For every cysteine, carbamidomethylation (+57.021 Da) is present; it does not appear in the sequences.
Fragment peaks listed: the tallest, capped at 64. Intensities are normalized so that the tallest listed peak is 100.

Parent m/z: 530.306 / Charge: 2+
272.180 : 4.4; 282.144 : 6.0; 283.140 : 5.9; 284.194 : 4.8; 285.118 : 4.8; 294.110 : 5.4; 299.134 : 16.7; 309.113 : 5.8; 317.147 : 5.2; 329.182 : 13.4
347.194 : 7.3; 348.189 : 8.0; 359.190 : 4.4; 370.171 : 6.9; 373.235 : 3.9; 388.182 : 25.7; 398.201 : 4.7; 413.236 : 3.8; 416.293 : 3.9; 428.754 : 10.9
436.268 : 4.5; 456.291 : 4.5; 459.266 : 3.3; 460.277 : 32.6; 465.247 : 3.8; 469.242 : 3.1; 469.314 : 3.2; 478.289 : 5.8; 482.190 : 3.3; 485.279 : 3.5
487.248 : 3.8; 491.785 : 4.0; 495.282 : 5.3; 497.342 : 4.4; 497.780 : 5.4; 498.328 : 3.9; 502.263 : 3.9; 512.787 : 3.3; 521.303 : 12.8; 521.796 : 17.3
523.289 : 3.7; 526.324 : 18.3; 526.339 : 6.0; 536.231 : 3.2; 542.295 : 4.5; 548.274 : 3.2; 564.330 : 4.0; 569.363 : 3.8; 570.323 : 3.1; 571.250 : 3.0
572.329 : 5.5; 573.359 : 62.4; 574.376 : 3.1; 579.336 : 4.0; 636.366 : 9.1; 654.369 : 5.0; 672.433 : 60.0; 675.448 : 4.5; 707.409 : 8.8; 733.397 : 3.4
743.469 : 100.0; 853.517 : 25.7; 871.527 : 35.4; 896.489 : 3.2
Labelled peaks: [(347.194, "y3"), (460.277, "y4"), (573.359, "y5"), (672.433, "y6"), (743.469, "y7"), (871.527, "y8"), (436.268, "y8²⁺"), (317.147, "b3"), (388.182, "b4"), (487.248, "b5"), (329.182, "y3-H2O"), (853.517, "y8-H2O"), (299.134, "b3-H2O"), (370.171, "b4-H2O"), (469.242, "b5-H2O"), (521.303, "parent-H2O²⁺"), (521.796, "parent-NH3²⁺")]
Best hit: STQAVILEAK
Estimated probability: 0.99
Modified residues: none; Elemental formula: C46H82N12O16; Bond coverage: 6 of 9; Observed mass: 1058.597 Da; Cleavage: one end was not made by the enzyme

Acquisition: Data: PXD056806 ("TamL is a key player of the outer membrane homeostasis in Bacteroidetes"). The specimen is from Flavobacterium johnsoniae. Experimental condition: medium: CYE medium. The digest was prepared with trypsin. Acquisition instrument: timsTOF Pro.